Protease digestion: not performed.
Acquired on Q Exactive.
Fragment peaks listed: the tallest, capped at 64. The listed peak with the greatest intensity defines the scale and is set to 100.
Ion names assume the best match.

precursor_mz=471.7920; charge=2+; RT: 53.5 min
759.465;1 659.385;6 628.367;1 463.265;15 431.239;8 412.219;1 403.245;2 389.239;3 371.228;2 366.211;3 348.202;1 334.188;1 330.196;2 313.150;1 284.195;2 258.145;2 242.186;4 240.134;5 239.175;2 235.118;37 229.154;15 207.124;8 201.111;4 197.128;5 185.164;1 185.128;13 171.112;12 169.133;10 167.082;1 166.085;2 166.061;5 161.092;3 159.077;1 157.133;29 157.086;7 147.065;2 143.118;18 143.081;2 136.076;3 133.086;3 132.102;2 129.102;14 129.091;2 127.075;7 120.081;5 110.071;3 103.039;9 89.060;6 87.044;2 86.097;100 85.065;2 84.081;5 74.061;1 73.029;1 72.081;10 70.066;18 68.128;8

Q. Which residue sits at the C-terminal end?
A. It is leucine or isoleucine (L/I).

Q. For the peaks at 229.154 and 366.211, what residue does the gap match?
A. That is a gap of 137.057, so it matches histidine (H) (residue mass 137.059).

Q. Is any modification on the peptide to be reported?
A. No reportable modification.

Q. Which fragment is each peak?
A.
132.10 y_1 +I
229.15 y_2 +P
366.21 y_3 +H
463.27 y_4 +P
659.39 y_6 +PV
330.20 y_6++
171.11 b_2 +GL
284.20 b_3 +L
348.20 y_3-H2O
143.12 a_2
169.13 int(PV-CO)
197.13 int(PV)
207.12 int(PH-CO)
235.12 int(PH)
334.19 int(VPH)
431.24 int(PVPH)
70.07 immonium P
72.08 immonium V
86.10 immonium L/I
110.07 immonium H

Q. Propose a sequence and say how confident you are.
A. GLLPVPHPI 0.99

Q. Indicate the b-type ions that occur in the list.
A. b2 and b3.